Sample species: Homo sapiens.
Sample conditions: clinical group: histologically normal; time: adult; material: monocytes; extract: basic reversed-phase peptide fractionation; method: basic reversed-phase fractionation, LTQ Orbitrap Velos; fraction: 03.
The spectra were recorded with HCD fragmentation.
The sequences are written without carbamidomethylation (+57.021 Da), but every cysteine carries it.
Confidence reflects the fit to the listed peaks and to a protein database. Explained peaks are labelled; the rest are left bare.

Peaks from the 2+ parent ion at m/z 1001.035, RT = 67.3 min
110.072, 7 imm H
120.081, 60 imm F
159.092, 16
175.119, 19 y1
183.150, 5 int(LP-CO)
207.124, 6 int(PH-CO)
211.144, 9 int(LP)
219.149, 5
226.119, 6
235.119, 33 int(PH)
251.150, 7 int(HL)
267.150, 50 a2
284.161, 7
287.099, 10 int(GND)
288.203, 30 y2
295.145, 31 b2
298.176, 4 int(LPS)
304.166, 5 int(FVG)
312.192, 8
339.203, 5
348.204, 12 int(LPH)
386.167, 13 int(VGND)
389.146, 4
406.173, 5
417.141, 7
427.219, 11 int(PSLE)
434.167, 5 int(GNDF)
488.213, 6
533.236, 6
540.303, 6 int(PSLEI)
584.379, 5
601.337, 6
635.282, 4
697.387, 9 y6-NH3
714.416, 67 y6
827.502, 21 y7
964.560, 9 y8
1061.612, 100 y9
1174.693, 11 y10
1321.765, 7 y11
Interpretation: FFVGNDFLPHLPSLEIR (prob. 0.99)
Modifications: none | Share of listed intensity explained: 86% | Protein match: 5'-3' exoribonuclease 2 (XRN2, Q9H0D6) | Location: 340-356 | Species: Homo sapiens | Observed mass: 2000.055 Da